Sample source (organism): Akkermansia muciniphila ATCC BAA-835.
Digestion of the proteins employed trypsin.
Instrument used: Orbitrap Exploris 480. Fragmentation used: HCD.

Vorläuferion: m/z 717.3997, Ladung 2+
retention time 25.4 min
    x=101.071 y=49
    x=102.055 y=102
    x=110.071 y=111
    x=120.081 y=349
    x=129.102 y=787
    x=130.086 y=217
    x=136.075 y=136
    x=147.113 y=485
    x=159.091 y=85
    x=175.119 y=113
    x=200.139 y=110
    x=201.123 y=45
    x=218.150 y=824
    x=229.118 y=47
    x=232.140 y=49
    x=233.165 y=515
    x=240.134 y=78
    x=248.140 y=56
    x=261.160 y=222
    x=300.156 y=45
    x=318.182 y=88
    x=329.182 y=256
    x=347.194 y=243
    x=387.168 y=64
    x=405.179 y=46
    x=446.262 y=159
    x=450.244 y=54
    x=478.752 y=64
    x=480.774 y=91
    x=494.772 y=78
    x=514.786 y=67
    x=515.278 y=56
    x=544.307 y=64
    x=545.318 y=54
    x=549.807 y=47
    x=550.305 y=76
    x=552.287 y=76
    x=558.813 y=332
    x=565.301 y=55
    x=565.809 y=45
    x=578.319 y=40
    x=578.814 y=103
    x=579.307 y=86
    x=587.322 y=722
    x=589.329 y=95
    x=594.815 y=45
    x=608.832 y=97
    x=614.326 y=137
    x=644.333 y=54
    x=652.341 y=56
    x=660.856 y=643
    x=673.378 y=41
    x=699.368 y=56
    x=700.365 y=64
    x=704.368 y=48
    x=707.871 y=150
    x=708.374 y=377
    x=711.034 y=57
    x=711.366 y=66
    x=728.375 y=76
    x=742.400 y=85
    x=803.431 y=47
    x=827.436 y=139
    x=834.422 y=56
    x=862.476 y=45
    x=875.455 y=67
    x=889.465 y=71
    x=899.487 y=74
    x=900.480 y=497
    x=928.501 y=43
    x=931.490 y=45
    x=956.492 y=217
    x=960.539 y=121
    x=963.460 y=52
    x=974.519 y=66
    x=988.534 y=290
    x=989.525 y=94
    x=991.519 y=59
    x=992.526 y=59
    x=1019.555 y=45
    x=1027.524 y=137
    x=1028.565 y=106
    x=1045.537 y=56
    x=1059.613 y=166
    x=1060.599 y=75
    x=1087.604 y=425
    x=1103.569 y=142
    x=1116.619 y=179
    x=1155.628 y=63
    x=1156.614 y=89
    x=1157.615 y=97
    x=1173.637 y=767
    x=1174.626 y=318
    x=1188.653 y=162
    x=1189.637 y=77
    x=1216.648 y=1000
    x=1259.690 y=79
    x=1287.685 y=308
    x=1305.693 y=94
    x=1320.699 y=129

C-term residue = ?
K, lysine.

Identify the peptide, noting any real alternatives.
IFGPGNRFVVEAK (0.99)

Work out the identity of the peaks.
1216.648 → b11
218.150 → y2
129.102 → y1-H2O
1173.637 → y11
587.322 → y11^2+
660.856 → y12^2+
233.165 → a2
147.113 → y1
1087.604 → b10
120.081 → imm F
558.813 → y10^2+
1287.685 → b12
988.534 → b9
329.182 → y3-H2O
347.194 → y3
261.160 → b2
130.086 → y1-NH3
1116.619 → y10
1059.613 → a10
1188.653 → a11
446.262 → y4
1320.699 → y12
960.539 → a9
200.139 → y2-H2O
578.814 → y11-NH3^2+
102.055 → imm E
1157.615 → y11-NH3 isotope
608.832 → b11^2+
1156.614 → y11-NH3
318.182 → b3
742.400 → b7
1259.690 → a12
494.772 → b9^2+
889.465 → b8
544.307 → b10^2+
1155.628 → y11-H2O
652.341 → y12-NH3^2+
549.807 → y10-H2O^2+
229.118 → int VE
201.123 → y2-NH3
1019.555 → y9
300.156 → int VEA
578.319 → y11-H2O^2+

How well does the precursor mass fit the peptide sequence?
The deviation from the calculated m/z of 717.3986 is +1.5 ppm.